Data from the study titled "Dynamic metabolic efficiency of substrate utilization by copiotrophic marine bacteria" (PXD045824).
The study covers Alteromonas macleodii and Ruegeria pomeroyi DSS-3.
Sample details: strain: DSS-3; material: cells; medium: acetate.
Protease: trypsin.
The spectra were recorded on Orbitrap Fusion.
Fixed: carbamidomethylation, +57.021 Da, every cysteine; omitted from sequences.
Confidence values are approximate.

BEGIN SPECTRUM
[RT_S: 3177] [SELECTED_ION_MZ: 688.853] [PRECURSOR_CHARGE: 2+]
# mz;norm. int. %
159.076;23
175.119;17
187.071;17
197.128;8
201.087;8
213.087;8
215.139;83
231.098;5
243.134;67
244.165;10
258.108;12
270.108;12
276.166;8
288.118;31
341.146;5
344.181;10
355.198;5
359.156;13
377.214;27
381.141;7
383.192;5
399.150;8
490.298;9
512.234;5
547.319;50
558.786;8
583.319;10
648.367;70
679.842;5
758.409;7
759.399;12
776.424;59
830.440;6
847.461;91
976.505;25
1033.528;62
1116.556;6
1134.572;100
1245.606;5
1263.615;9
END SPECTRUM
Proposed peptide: LETGEAQTGLTTR (0.99)
Formula: C56H97N17O23 | Theoretical neutral mass: 1375.6943 Da | Intensity explained: 94% | Source protein: ABC transporter, periplasmic substrate-binding protein, putative (SPO1552, Q5LT62) | Species: Ruegeria pomeroyi | Precursor neutral mass: 1375.691 Da | Order not shown by the fragments: none
Marked peaks:
175.119,y1 +R
276.166,y2 +T
377.214,y3 +T
490.298,y4 +L
547.319,y5 +G
648.367,y6 +T
776.424,y7 +Q
847.461,y8 +A
976.505,y9 +E
1033.528,y10 +G
1134.572,y11 +T
1263.615,y12 +E
243.134,b2 +LE
344.181,b3 +T
758.409,y7-H2O
759.399,y7-NH3
830.440,y8-NH3
1116.556,y11-H2O
558.786,y11-H2O^2
1245.606,y12-H2O
383.192,b4-H2O
512.234,b5-H2O
215.139,a2
679.842,prec-H2O^2
159.076,internal TG
187.071,internal GE
201.087,internal EA
213.087,internal ET-H2O
231.098,internal ET
258.108,internal GEA
270.108,internal ETG-H2O
288.118,internal ETG
359.156,internal TGEA